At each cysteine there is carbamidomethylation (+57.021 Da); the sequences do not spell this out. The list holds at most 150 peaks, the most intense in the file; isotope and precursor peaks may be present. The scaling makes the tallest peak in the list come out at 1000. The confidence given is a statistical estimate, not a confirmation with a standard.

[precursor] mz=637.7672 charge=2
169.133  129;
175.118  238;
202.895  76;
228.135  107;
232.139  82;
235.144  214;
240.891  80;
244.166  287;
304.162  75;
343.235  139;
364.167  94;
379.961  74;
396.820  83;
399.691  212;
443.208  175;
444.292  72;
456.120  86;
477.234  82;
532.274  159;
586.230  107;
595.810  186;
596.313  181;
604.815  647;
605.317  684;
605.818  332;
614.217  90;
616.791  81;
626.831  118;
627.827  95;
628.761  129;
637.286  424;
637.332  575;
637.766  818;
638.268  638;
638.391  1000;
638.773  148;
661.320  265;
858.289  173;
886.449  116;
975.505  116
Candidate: [-17.0265]-QDYSHEDIER
Match probability: 0.99
Mods: cyclisation to pyroglutamate on the N-terminus
Monoisotopic mass: 1273.5211 Da
Precursor mass error: -1.0 ppm
Bond coverage: 7 of 9
Species: Aquifex aeolicus
Neutral mass: 1273.520 Da
Annotated peaks: prec 2+ 637.766, prec 2+ iso1 638.268, y5 661.320, y1 175.118, y6 2+ 399.691, y7 2+ 443.208, b7 858.289, y4 532.274, prec 2+ iso2 638.773, prec-H2O 2+ 628.761, a5 586.230, b5 614.217, y2 304.162

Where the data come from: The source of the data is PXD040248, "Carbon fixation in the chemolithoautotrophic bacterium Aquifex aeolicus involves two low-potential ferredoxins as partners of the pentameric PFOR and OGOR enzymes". Taxon: Aquifex aeolicus. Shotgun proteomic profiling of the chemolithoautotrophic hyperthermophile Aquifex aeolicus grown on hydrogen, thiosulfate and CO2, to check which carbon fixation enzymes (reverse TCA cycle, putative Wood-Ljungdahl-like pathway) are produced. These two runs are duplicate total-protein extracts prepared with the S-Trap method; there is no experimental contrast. Recorded for this sample: strain: VF5; material: cells; medium: SME mineral medium with thiosulfate under H2/CO2; time: late exponential phase; extract: total protein extract (5% SDS), S-Trap digestion. Proteins were proteolysed with trypsin. How were the spectra acquired? On Q Exactive, using HCD.